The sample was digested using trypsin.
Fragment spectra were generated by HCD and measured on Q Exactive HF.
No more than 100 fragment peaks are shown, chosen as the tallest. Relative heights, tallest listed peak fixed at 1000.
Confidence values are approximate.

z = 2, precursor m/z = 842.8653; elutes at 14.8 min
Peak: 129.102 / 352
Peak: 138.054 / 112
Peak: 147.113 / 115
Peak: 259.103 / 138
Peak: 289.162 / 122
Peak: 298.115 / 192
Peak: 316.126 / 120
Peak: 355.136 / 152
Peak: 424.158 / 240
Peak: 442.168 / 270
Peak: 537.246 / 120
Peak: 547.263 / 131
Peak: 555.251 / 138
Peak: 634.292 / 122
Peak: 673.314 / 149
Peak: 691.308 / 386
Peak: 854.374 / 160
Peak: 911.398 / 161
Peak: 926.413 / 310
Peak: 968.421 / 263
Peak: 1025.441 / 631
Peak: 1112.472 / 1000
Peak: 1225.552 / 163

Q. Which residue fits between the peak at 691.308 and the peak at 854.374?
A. Measured gap 163.066 versus residue mass 163.063: a match to tyrosine (Y).

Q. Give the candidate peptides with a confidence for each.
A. GSGGGGSISGGGYGSGGGSGGR
Assignment confidence: 0.99
Lower-ranked matches: none close

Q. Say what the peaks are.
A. 289.162 y3; 547.263 y7; 634.292 y8; 691.308 y9; 854.374 y10; 911.398 y11; 968.421 y12; 1025.441 y13; 1112.472 y14; 1225.552 y15; 259.103 b4; 316.126 b5; 298.115 b5-H2O; 355.136 b6-H2O; 442.168 b7-H2O; 555.251 b8-H2O

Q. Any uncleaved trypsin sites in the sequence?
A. It has none.